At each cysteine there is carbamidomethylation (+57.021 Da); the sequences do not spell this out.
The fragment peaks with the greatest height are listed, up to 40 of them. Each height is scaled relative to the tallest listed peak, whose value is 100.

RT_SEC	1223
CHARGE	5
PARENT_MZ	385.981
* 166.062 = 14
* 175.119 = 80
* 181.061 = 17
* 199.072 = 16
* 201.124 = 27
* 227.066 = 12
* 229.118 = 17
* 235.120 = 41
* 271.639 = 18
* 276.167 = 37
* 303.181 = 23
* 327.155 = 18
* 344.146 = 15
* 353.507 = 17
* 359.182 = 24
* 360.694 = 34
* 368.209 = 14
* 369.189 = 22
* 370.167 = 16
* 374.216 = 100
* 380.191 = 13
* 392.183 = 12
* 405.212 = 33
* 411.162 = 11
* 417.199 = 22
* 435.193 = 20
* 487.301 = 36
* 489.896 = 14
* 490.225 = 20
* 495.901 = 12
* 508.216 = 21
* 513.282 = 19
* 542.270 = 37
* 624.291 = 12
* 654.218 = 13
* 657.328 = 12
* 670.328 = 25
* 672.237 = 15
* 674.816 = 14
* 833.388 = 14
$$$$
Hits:
* VEDPHTGDNKYQHETR [secure]
Mods: none; Calculated monoisotopic mass: 1924.8664 Da; Intensity explained: 51%; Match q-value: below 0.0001; Order not fixed by the main ion series: V1-E2, G7-D8, N9-K10
Matched peaks: 175.119 [y1], 201.124 [a2], 229.118 [b2], 235.120 [int. PH], 271.639 [y4^2], 276.167 [y2], 327.155 [y5-NH3^2], 344.146 [b3], 359.182 [y8^3], 405.212 [y3], 411.162 [int. HTGD], 417.199 [y6^2], 495.901 [y12^3], 508.216 [int. PHTGD], 542.270 [y4], 624.291 [y10^2], 670.328 [y5], 674.816 [y11^2], 833.388 [y6]

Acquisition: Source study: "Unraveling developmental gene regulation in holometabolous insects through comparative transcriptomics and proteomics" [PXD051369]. Sample organism: Bombyx mori. Sample details: material: whole animal; time: pupa, day 3 post-pupation; stage: pupa. Protease used: trypsin. MS/MS on Orbitrap Exploris 480, fragmentation by HCD.